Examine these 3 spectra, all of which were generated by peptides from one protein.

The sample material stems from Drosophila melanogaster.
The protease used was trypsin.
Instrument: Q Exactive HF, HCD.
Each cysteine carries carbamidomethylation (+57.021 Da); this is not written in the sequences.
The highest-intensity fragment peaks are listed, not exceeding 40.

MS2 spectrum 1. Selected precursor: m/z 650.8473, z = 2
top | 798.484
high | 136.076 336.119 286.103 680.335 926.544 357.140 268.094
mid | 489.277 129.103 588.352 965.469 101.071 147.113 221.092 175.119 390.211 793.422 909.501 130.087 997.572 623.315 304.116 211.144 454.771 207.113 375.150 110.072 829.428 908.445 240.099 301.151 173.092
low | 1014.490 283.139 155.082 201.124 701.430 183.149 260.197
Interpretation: DSTAQPLVVSGAR
Chance of being right: 99%
Alternative assignments: none close
Explained peaks: 101.071 (immonium Q) | 155.082 (int(TA-H2O)) | 173.092 (int(TA)) | 175.119 (y1) | 183.149 (int(PL-CO)) | 211.144 (int(PL)) | 283.139 (int(TAQ-H2O)) | 286.103 (b3-H2O) | 301.151 (int(TAQ)) | 304.116 (b3) | 357.140 (b4-H2O) | 375.150 (b4) | 390.211 (y4) | 454.771 (y9-H2O++) | 489.277 (y5) | 588.352 (y6) | 701.430 (y7) | 798.484 (y8) | 926.544 (y9) | 997.572 (y10)

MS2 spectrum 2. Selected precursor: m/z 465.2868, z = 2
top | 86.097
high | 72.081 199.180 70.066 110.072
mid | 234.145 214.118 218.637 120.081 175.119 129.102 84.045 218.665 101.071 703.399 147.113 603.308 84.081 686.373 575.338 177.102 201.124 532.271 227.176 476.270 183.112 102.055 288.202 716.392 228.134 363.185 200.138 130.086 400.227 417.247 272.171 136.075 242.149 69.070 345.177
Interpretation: ILQVLESK
Chance of being right: 99%
Alternative assignments: none close
Explained peaks: 72.081 (immonium V) | 84.045 (immonium E-H2O) | 84.081 (immonium K-NH3) | 86.097 (immonium L/I) | 101.071 (immonium Q) | 102.055 (immonium E) | 129.102 (y1-H2O) | 130.086 (y1-NH3) | 147.113 (y1) | 199.180 (a2) | 200.138 (int(QV-CO)) | 227.176 (b2) | 228.134 (int(QV)) | 234.145 (y2) | 242.149 (int(LQ)) | 345.177 (y3-H2O) | 363.185 (y3) | 400.227 (y7-NH3++) | 476.270 (y4) | 575.338 (y5) | 686.373 (y6-NH3) | 703.399 (y6)

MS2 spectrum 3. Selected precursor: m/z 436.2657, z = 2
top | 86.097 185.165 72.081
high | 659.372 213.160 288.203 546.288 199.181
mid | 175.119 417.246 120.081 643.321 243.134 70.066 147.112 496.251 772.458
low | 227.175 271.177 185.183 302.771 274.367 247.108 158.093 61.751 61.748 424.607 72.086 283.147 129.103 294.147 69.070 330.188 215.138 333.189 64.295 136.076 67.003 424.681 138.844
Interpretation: VLLEELR
Chance of being right: 99%
Alternative assignments: none close
Explained peaks: 72.081 (immonium V) | 86.097 (immonium L/I) | 158.093 (y1-NH3) | 175.119 (y1) | 185.165 (a2) | 199.181 (int(LL-CO)) | 213.160 (b2) | 215.138 (int(LE-CO)) | 227.175 (int(LL)) | 243.134 (int(LE)) | 271.177 (y2-NH3) | 288.203 (y2) | 330.188 (y5++) | 417.246 (y3) | 546.288 (y4) | 659.372 (y5) | 772.458 (y6)

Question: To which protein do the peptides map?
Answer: GH25853p (Dmel\CG10132, Q9VIU8).

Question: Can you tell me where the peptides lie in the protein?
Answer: VLLEELR (441-447), DSTAQPLVVSGAR (475-487), ILQVLESK (708-715).

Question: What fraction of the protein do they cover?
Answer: 28 of its 1361 residues (2%).